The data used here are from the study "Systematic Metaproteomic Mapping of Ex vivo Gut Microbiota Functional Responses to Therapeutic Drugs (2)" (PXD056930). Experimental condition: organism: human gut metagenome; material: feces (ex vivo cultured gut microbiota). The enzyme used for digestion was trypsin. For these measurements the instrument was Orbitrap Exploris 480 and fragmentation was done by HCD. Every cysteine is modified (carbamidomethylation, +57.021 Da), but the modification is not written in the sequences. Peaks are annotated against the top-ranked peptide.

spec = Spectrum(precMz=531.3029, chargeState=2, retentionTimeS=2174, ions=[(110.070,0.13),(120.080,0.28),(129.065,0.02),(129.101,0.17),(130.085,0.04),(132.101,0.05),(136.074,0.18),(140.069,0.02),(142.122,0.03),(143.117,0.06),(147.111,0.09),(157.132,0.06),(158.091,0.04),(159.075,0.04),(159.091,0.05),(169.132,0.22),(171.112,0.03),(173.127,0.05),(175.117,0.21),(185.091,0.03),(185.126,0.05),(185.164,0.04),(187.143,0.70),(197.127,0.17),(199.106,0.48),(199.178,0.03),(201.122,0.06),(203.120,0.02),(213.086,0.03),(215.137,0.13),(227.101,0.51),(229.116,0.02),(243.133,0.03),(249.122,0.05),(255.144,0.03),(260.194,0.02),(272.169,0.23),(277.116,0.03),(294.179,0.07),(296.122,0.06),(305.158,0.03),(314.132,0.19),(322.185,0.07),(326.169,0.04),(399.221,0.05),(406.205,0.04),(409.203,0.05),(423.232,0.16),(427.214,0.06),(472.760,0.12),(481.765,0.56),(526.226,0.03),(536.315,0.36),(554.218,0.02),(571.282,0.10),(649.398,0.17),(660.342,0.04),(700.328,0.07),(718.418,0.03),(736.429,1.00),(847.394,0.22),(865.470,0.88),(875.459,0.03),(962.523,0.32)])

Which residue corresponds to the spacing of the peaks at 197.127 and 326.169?
The residue mass of glutamate (E) is 129.043, which matches the gap of 129.042.

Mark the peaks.
mz,ion
120.080,Imm-F
158.091,y1-NH3
169.132,a2
173.127,internal SI-CO
175.117,y1
187.143,internal IT-CO
197.127,b2
199.106,internal PE-CO
201.122,internal SI
215.137,internal IT
227.101,internal PE
249.122,internal TF
296.122,internal PES-H2O
305.158,y2-NH3
314.132,internal PES
322.185,y2
326.169,b3
406.205,y3-NH3
423.232,y3
427.214,internal PESI
472.760,y8-H2O(2+)
481.765,y8(2+)
536.315,y4
649.398,y5
718.418,y6-H2O
736.429,y6
865.470,y7
962.523,y8

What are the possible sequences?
{"VPESIITFR": "99%"}

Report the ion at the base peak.
The signal at m/z 736.429 is annotated y6: the last 6 residues (SIITFR), charge 1+.

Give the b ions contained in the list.
b2 and b3.